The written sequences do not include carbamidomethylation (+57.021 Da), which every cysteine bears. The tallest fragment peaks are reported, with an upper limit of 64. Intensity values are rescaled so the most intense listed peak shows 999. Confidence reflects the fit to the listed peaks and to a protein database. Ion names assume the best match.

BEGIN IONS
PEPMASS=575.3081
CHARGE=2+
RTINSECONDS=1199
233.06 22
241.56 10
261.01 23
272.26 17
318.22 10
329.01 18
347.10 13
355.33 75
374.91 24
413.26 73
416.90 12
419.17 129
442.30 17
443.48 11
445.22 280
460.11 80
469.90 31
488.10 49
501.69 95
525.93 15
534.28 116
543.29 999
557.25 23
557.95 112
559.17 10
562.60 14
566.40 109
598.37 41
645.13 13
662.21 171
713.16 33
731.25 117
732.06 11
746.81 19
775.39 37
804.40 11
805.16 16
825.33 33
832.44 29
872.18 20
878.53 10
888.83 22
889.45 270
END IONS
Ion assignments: 419.17 y3 +M[+15.9949]PR, 534.28 y4 +D, 662.21 y5 +K, 775.39 y6 +I, 832.44 y7 +G, 889.45 y8 +G, 445.22 y8++, 501.69 y9++ +L, 261.01 b2 +FL, 488.10 b5 +GGI, 731.25 b7 +KD, 598.37 b6-H2O, 713.16 b7-H2O, 233.06 a2, 566.40 precursor-H2O++, 732.06 b7 M+1
Leading candidate: FLGGIKDM[+15.9949]PR
How sure: 99%
Modifications: oxidation on M8
Error: +0.4 ppm
From protein: Small ribosomal subunit protein uS2 (rpsB, A0A2T5IKB4)
Protein positions: 147-156
Taxon: Trichococcus patagoniensis
Order not fixed by the main ion series: M8-R10

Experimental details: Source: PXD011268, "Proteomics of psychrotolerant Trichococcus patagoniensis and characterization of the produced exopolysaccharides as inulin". Derived from Trichococcus patagoniensis. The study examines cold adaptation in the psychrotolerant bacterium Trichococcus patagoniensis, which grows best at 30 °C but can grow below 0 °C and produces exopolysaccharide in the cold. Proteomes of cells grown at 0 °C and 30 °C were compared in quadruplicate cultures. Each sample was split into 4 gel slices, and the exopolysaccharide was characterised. Protease used: trypsin. Fragmentation by CID; spectra measured on LTQ Orbitrap. MS2 resolution: low (0.5 m/z tolerance).